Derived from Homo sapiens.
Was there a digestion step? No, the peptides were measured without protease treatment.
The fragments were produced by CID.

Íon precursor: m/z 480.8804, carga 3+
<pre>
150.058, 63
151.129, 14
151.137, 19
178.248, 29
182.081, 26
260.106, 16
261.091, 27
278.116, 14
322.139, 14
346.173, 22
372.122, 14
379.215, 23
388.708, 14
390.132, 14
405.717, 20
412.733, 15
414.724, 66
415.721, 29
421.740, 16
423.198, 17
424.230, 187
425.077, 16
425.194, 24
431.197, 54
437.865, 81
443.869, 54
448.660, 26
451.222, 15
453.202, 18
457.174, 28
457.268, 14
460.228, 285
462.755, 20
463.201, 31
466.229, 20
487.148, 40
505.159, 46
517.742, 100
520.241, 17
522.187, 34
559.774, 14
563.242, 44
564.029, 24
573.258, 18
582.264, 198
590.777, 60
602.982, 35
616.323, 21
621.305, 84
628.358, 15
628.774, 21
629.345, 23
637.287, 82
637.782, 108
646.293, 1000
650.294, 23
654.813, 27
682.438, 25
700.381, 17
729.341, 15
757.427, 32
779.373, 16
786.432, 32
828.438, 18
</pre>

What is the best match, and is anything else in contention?
GRMSMKEVDEQM [firm, 99%]

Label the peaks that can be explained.
150.06 y1 | 278.12 y2 | 522.19 y4 | 563.24 b5 | 346.17 b6 2+ | 460.23 b8 2+ | 517.74 b9 2+ | 582.26 b10 2+ | 646.29 b11 2+ | 260.11 y2-H2O | 261.09 y2-NH3 | 390.13 y3-NH3 | 505.16 y4-NH3 | 451.22 b8-H2O 2+ | 573.26 b10-H2O 2+ | 637.29 b11-H2O 2+ | 637.78 b11-NH3 2+

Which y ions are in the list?
y1, y2 and y4.

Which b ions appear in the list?
b5, b6, b8, b9, b10 and b11.

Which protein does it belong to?
Tubulin beta-3 chain (TUBB3, Q13509), residues 319 to 330 (other genes whose proteins hold it: 5).

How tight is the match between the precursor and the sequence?
The expected m/z is 480.8808, making the error -0.9 ppm.